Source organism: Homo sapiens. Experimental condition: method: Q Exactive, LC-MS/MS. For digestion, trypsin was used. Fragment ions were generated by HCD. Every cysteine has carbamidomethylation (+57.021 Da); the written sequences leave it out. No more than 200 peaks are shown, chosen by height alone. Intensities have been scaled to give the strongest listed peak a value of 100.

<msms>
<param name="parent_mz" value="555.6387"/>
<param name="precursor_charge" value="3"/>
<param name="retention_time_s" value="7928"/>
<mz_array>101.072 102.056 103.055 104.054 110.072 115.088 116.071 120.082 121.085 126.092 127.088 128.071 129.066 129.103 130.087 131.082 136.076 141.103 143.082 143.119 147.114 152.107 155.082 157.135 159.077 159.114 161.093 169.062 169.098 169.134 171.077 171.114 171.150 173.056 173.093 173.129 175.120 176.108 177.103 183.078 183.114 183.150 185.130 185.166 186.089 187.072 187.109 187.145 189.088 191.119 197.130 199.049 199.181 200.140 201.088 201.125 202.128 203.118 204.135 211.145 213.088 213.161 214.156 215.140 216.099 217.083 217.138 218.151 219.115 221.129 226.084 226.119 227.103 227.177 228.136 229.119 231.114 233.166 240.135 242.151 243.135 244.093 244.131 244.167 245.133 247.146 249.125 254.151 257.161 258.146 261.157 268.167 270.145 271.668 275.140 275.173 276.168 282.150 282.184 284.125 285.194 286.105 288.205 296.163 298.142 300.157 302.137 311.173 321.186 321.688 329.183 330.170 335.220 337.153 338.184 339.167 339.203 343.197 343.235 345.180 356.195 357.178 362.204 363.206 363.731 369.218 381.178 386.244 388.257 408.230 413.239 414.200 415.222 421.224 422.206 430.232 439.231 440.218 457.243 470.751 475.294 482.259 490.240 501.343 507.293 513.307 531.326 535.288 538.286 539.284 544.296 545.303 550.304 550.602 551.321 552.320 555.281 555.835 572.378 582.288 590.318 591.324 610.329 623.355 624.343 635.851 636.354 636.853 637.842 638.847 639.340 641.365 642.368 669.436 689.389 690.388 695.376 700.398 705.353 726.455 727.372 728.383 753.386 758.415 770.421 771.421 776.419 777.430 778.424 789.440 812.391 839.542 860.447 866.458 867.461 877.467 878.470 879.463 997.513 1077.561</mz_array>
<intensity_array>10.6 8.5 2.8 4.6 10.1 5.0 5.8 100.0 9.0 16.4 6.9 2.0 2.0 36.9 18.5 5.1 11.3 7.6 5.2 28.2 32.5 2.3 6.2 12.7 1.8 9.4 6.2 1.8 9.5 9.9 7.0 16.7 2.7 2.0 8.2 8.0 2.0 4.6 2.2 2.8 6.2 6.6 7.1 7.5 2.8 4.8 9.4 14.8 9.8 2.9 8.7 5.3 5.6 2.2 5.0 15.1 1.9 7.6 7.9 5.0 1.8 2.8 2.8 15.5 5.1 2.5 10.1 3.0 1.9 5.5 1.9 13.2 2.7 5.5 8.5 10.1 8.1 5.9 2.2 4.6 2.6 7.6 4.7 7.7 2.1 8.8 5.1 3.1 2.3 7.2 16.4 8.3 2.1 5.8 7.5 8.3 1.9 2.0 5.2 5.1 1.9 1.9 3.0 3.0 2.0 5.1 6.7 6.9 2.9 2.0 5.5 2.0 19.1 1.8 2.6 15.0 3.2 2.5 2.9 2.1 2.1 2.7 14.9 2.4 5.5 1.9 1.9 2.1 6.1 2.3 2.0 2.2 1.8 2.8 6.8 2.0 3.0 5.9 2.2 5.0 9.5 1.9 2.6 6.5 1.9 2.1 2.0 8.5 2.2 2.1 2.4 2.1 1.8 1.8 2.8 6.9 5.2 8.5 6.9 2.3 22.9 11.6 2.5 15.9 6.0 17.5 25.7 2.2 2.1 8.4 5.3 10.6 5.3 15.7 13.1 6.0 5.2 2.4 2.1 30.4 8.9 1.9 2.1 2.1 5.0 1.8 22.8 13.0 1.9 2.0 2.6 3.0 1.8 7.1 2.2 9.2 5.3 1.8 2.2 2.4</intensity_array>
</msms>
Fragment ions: immonium F at 120.082; y1-H2O at 129.103; y1 at 147.114; y5 at 590.318; y7 at 776.419; y1-NH3 at 130.087; y2 at 261.157; b6-H2O at 623.355; b3-NH3 at 339.167; y3 at 362.204; y6 at 689.389; y5 M+1 at 591.324; immonium Q at 101.072; b6 at 641.365; y4 at 475.294; y8 at 877.467; immonium F M+1 at 121.085; y3-NH3++ at 173.093; b1 at 171.077; b5-H2O at 552.320; internal-LTN-H2O at 311.173; internal-SVD at 302.137; b6-NH3 at 624.343; y6 M+1 at 690.388; b4-NH3 at 440.218; internal-LTN at 329.183; b6 M+1 at 642.368; y8 M+1 at 878.470; a1 at 143.082; y2++ at 131.082; internal-SVD-H2O at 284.125; b7-H2O at 770.421; y2-NH3 at 244.131; internal-KTL at 343.235; b6++ at 321.186; b3-H2O at 338.184; y3 M+1 at 363.206; y10-H2O at 1077.561; b4 at 457.243; y3-NH3 at 345.180; b3 at 356.195; y7-H2O at 758.415; y8-H2O++ at 430.232; internal-DLT at 330.170; b6++ M+1 at 321.688; b7-H2O M+1 at 771.421; y8-NH3 at 860.447; internal-SVDL at 415.222
Candidate: [Acetyl]-QGKTLAFTSVDLTNK, probability 0.99
Modifications: acetylation on the N-terminus
Formula: C73H121N19O25
Calculated mass: 1663.8781 Da
Share of listed intensity explained: 36%
Cleavages seen: 12 of 14
Protein: Acyl-coenzyme A thioesterase 13 (ACOT13, Q9NPJ3)
Residues: 109-123
Taxon: Homo sapiens
Stretches of unproven order: G2-K3, L5-A6